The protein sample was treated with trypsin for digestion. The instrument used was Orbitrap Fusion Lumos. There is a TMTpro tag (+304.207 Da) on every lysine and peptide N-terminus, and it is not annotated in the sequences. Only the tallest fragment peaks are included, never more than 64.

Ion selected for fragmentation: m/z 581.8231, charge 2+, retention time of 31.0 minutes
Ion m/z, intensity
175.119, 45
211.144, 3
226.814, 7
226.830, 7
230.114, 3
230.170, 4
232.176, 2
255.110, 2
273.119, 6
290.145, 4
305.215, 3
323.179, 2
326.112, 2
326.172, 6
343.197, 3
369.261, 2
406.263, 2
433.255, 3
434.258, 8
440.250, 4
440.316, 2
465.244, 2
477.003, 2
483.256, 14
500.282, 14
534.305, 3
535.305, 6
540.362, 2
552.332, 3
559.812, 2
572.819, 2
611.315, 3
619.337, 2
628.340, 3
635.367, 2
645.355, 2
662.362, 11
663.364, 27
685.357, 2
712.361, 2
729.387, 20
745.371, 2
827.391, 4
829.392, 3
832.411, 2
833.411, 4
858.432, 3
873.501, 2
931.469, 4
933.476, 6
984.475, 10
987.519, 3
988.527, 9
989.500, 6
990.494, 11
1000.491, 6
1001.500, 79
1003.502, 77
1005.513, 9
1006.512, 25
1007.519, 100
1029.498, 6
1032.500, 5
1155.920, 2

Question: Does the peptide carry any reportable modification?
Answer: No modification to report.

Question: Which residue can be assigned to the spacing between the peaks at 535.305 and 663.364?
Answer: The two peaks differ by 128.059; this matches glutamine (Q), residue mass 128.059.

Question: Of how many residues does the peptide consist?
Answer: Residues: 7.

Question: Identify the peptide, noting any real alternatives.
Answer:
  ETQPIDR 0.98

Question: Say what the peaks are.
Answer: 175.119: y1 | 290.145: y2 | 500.282: y4 | 628.340: y5 | 729.387: y6 | 434.258: b1 | 535.305: b2 | 663.364: b3 | 873.501: b5 | 988.527: b6 | 273.119: y2-NH3 | 483.256: y4-NH3 | 611.315: y5-NH3 | 712.361: y6-NH3 | 645.355: b3-H2O | 406.263: a1 | 635.367: a3 | 572.819: parent-H2O++ | 326.172: internal PID | 440.250: internal TQPI | 305.215: cleaved tag

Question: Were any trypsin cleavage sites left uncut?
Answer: No site was missed.

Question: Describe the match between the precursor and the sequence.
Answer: Compared with the calculated m/z (581.8230), the error amounts to +0.2 ppm.